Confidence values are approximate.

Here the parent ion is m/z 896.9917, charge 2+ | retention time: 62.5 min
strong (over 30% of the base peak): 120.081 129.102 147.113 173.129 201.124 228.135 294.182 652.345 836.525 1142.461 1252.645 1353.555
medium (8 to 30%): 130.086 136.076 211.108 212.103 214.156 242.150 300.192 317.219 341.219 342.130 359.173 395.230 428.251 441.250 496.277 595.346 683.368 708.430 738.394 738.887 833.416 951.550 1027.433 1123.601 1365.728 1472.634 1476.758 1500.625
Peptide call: TVVQLEGDN[Deamidated]KLVTTFK
Conf.: almost certain, 99%
Alternatives: none close
Mods: deamidation on N9
Formula: C80H133N19O27
Calculated mass: 1791.9618 Da
Explained intensity: 73%
Species: Homo sapiens
Observed mass: 1791.969 Da
Order not fixed by the main ion series: T1-V2, G7-D8
Assignments: immonium F at 120.081, y1-18 at 129.102, y1-17 at 130.086, y1 at 147.113, a2 at 173.129, b2 at 201.124, int QL-28 at 214.156, int VQ at 228.135, int QL at 242.150, y2 at 294.182, b3 at 300.192, int VQL at 341.219, y3 at 395.230, b4 at 428.251, y4 at 496.277, y5 at 595.346, y12^2+ at 683.368, y6 at 708.430, y13-18^2+ at 738.394, y13-17^2+ at 738.887, y7 at 836.525, y8 at 951.550, y10 at 1123.601, y11 at 1252.645, y12 at 1365.728, y13-17 at 1476.758

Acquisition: Material from Homo sapiens was analysed. Recorded for this sample: clinical group: histologically normal; time: fetal; material: liver; extract: basic reversed-phase peptide fractionation; method: basic reversed-phase fractionation, LTQ Orbitrap Elite; fraction: 09. Peptides were generated by digestion with trypsin. Fragmentation was carried out by HCD.